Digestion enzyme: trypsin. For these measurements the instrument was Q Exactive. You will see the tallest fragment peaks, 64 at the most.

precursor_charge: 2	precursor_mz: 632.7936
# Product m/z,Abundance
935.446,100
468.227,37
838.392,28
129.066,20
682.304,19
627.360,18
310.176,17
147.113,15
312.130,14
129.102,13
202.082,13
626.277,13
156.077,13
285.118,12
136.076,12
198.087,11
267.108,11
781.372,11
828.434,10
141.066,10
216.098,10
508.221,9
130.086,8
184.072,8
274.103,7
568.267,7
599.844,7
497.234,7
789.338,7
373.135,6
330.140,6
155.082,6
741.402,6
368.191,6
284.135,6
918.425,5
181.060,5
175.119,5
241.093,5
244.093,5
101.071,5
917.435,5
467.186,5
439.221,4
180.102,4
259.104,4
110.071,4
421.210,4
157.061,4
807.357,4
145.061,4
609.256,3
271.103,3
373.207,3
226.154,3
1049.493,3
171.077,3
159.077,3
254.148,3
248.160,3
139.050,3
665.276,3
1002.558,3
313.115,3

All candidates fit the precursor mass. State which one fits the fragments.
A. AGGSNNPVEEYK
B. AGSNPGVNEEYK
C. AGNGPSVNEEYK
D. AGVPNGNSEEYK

Best fit: B

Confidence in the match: very high
Ion assignments:
a2 101.071
b2 129.066
y1-H2O 129.102
y1-NH3 130.086
imm Y 136.076
int(GS) 145.061
y1 147.113
int(PG) 155.082
int(SN-H2O) 184.072
b3-H2O 198.087
int(SN) 202.082
b3 216.098
int(GSN-H2O) 241.093
int(NE) 244.093
int(PGV) 254.148
int(GSN) 259.104
y2 310.176
b4-H2O 312.130
b4-NH3 313.115
b4 330.140
int(NPGV) 368.191
int(NEE) 373.135
y3-H2O 421.210
y3 439.221
b6-NH3 467.186
y8++ 468.227
int(PGVNE) 497.234
y4 568.267
int(PGVNEE) 626.277
y5-NH3 665.276
y5 682.304
y6 781.372
y7 838.392
y8-H2O 917.435
y8-NH3 918.425
y8 935.446
y9 1049.493